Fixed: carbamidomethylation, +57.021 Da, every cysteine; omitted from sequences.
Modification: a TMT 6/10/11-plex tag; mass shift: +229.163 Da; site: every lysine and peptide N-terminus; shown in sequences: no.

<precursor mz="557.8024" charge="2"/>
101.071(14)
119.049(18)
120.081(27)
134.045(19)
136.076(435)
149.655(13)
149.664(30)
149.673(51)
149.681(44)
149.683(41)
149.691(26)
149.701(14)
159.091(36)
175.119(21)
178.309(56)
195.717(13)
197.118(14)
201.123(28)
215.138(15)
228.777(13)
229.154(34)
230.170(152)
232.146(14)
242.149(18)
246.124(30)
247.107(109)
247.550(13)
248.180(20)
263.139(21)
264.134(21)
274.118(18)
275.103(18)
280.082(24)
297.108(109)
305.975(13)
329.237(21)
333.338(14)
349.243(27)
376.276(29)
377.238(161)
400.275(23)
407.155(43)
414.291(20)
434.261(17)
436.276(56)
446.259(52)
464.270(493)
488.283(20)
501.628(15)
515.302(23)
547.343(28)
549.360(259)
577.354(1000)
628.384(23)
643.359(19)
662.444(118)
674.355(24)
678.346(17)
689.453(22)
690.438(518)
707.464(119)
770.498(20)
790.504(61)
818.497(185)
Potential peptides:
1. FSLLQYD | 0.98
Molecular formula: C50[13C]4H80N9[15N]O15; From protein: Adenine phosphoribosyltransferase (Aprt, P08030); Location: 174-180; Taxon: Mus musculus; Neutral mass: 1113.590 Da; Order not fixed by the main ion series: none
Fragment matches:
* 134.05 = y1 +D
* 297.11 = y2 +Y
* 377.24 = b1 +F
* 464.27 = b2 +S
* 577.35 = b3 +L
* 690.44 = b4 +L
* 818.50 = b5 +Q
* 407.16 = y3-H2O
* 446.26 = b2-H2O
* 349.24 = a1
* 436.28 = a2
* 549.36 = a3
* 662.44 = a4
* 790.50 = a5
* 201.12 = SL internal
* 242.15 = LQ internal
* 101.07 = imm(Q)
* 120.08 = imm(F)
* 136.08 = imm(Y)
* 230.17 = tag ion

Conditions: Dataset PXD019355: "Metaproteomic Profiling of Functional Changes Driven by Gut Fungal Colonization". The origin of the sample is Mus musculus. The sample: material: jejunal tissue. Digestion of the proteins employed trypsin. The spectra come from Orbitrap Fusion Lumos, and fragmentation was by HCD.